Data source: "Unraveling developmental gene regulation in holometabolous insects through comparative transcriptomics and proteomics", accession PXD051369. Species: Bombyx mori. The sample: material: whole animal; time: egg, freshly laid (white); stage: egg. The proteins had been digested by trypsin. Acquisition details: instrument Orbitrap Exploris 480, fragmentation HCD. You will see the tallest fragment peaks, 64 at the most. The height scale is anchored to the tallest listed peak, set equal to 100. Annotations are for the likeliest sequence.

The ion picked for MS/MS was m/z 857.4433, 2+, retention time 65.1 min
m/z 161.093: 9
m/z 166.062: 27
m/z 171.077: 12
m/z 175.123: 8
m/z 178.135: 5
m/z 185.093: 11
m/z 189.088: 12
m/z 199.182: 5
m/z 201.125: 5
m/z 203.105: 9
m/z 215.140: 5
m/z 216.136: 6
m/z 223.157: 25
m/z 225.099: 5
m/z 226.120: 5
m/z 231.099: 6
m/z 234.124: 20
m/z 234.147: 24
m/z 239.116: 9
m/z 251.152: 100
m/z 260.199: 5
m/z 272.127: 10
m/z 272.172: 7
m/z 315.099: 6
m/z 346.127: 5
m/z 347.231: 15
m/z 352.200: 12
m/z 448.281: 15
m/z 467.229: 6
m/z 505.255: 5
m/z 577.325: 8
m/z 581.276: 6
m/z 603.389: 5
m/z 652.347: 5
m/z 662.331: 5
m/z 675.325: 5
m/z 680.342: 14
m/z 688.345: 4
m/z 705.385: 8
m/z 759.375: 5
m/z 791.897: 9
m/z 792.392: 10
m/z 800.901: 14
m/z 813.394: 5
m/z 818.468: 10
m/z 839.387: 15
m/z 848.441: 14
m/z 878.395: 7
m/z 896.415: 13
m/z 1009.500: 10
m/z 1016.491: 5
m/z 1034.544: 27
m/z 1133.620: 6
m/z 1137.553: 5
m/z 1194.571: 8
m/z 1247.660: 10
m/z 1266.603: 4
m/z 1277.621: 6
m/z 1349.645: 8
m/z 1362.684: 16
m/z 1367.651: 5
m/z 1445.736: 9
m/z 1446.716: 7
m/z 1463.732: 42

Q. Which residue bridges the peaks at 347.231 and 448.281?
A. Peak-to-peak difference 101.050; matches threonine (T), residue mass 101.048.

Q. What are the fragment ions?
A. 234.147 [y2 +SK] | 347.231 [y3 +I] | 448.281 [y4 +T] | 577.325 [y5 +E] | 705.385 [y6 +Q] | 818.468 [y7 +L] | 1034.544 [y9 +SE] | 1133.620 [y10 +V] | 1247.660 [y11 +N] | 1362.684 [y12 +N(+0.98)] | 1463.732 [y13 +T] | 800.901 [y14++ +H] | 251.152 [b2 +LH] | 352.200 [b3 +T] | 467.229 [b4 +N(+0.98)] | 581.276 [b5 +N] | 680.342 [b6 +V] | 896.415 [b8 +SE] | 1009.500 [b9 +L] | 505.255 [b9++] | 1137.553 [b10 +Q] | 1266.603 [b11 +E] | 1367.651 [b12 +T] | 216.136 [y2-H2O] | 1445.736 [y13-H2O] | 1446.716 [y13-NH3] | 791.897 [y14-H2O++] | 792.392 [y14-NH3++] | 662.331 [b6-H2O] | 1349.645 [b12-H2O] | 675.325 [b12-H2O++] | 223.157 [a2] | 652.347 [a6] | 848.441 [precursor-H2O++] | 201.125 [int(IS)] | 203.105 [int(ET-CO)] | 215.140 [int(TI)] | 231.099 [int(ET)] | 239.116 [int(HT)]

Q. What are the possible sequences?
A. LHTN(+0.98)NVSELQETISK, probability 0.98